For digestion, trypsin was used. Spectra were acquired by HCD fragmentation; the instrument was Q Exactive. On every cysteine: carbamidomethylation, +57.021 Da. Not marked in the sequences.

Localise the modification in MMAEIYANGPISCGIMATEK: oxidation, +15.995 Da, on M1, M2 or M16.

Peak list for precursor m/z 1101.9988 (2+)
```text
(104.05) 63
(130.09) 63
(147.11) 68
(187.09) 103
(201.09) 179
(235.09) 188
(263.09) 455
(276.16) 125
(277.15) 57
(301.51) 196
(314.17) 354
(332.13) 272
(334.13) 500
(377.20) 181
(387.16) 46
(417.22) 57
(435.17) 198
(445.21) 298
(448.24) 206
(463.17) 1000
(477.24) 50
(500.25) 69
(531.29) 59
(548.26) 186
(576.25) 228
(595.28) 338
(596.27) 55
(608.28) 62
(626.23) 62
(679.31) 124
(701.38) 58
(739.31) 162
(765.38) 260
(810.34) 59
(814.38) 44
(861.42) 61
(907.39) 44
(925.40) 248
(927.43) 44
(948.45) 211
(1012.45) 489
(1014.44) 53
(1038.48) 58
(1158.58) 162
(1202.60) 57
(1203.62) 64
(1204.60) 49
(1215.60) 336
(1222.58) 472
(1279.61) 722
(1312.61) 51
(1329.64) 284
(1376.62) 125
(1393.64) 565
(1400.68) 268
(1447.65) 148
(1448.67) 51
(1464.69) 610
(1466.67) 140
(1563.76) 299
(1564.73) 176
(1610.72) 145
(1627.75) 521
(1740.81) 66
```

The ions b4+ at 463.17, y12+ at 1279.61 and y14+ at 1464.69 fit M16 and not M2. Ion evidence (b4+ at 463.17, y12+ at 1279.61 and y14+ at 1464.69) fits M16, not M1. The site turns out to be M16: MMAEIYANGPISCGIM(ox)ATEK.

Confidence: high
Peaks accounted for: 147.11 y1+ +K | 276.16 y2+ +E | 377.20 y3+ +T | 448.24 y4+ +A | 595.28 y5+ +M(ox) | 765.38 y7+ +GI | 925.40 y8+ +C | 1012.45 y9+ +S | 1222.58 y11+ +PI | 1279.61 y12+ +G | 1393.64 y13+ +N | 1464.69 y14+ +A | 1627.75 y15+ +Y | 814.38 y15++ | 263.09 b2+ +MM | 334.13 b3+ +A | 463.17 b4+ +E | 576.25 b5+ +I | 739.31 b6+ +Y | 130.09 y1-NH3+ | 701.38 y7-CH4SO+ | 861.42 y8-CH4SO+ | 948.45 y9-CH4SO+ | 1158.58 y11-CH4SO+ | 1215.60 y12-CH4SO+ | 1376.62 y13-NH3+ | 1400.68 y14-CH4SO+ | 1447.65 y14-NH3+ | 1610.72 y15-NH3+ | 235.09 a2+ | 435.17 a4+ | 548.26 a5+ | 201.09 internal-AE | 277.15 internal-IY | 314.17 internal-AEI | 332.13 internal-MAE | 445.21 internal-MAEI | 477.24 internal-AEIY | 104.05 imm. M